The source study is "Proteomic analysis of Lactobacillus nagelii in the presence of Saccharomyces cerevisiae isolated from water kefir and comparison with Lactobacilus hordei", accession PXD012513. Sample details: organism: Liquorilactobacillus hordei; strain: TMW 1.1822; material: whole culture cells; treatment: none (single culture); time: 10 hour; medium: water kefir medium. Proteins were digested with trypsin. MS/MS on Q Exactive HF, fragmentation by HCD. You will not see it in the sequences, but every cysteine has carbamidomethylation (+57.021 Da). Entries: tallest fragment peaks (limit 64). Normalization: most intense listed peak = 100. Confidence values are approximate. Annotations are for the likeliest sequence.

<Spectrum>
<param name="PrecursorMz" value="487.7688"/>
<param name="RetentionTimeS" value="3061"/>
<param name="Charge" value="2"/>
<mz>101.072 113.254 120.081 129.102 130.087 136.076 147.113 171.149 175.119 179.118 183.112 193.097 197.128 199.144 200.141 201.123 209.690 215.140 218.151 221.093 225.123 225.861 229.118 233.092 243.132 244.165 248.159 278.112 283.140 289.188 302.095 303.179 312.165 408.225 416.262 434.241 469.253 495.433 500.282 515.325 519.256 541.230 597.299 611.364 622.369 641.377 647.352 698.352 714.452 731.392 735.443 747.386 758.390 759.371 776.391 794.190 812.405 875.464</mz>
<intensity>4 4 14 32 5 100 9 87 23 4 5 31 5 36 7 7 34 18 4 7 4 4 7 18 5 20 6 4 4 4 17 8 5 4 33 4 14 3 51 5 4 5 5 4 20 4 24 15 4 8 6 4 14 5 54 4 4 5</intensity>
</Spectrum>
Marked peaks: y1 +K (147.11), y2 +A (218.15), y3 +A (289.19), y5 +PN (500.28), y6 +F (647.35), y7 +E (776.39), y8 +V (875.46), b2 +VV (199.14), y1-H2O (129.10), y1-NH3 (130.09), y2-H2O (200.14), y2-NH3 (201.12), y7-H2O (758.39), y7-NH3 (759.37), a2 (171.15), int. PNA (283.14), imm(F) (120.08)
Best match: VVEFPNAAK (prob. 0.99)
Formula: C45H71N11O13
Precursor error: -0.2 ppm
Explained intensity: 43%
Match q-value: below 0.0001
Protein match: Inosine-5'-monophosphate dehydrogenase (guaB, A0A3Q8CZ81)
Protein's organism: Liquorilactobacillus hordei
Precursor neutral mass: 973.523 Da